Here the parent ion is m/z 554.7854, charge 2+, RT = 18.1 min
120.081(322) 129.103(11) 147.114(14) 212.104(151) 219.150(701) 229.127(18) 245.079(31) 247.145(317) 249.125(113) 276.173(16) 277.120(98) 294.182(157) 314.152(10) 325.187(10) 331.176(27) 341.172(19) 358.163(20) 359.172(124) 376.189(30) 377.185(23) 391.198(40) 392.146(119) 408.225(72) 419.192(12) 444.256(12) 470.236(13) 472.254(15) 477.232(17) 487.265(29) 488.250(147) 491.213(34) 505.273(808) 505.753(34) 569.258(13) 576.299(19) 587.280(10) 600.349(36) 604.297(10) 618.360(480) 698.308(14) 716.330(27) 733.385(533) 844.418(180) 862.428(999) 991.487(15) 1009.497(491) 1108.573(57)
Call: VFEDLPNFK
Posterior probability: 0.99
Formula: C53H77N11O15
Calculated mass: 1107.5601 Da
Precursor mass error: -3.4 ppm
Explained intensity: 94%
Ion assignments:
120.081(322)[F immonium] 129.103(11)[y_1-H2O] 147.114(14)[y_1] 212.104(151)[internal PN] 219.150(701)[a_2] 229.127(18)[?] 245.079(31)[internal ED] 247.145(317)[b_2] 249.125(113)[internal FE-CO] 276.173(16)[?] 277.120(98)[internal FE] 294.182(157)[y_2] 314.152(10)[?] 325.187(10)[internal LPN] 331.176(27)[?] 341.172(19)[?] 358.163(20)[internal EDL] 359.172(124)[internal PNF] 376.189(30)[b_3] 377.185(23)[?] 391.198(40)[y_3-NH3] 392.146(119)[internal FED] 408.225(72)[y_3] 419.192(12)[?] 444.256(12)[?] 470.236(13)[?] 472.254(15)[internal LPNF] 477.232(17)[?] 487.265(29)[y_4-H2O] 488.250(147)[y_4-NH3] 491.213(34)[b_4] 505.273(808)[y_4] 505.753(34)[?] 569.258(13)[?] 576.299(19)[a_5] 587.280(10)[?] 600.349(36)[?] 604.297(10)[b_5] 618.360(480)[y_5] 698.308(14)[?] 716.330(27)[?] 733.385(533)[y_6] 844.418(180)[y_7-H2O] 862.428(999)[y_7] 991.487(15)[y_8-H2O] 1009.497(491)[y_8] 1108.573(57)[?]

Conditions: Sample: Penaeus vannamei. The study asks whether hemocyanin isoforms predicted from the genome of the Pacific whiteleg shrimp, including a β-type subunit, are present as proteins, and how they are arranged in hexamer and dodecamer oligomers. Hemocyanin oligomer fractions from shrimp hemolymph were separated by size-exclusion HPLC, and each fraction was analysed by LC-MS/MS to identify its subunit isoforms. Sample details: material: hemolymph. Protein cleavage by trypsin. The instrument was TripleTOF 5600.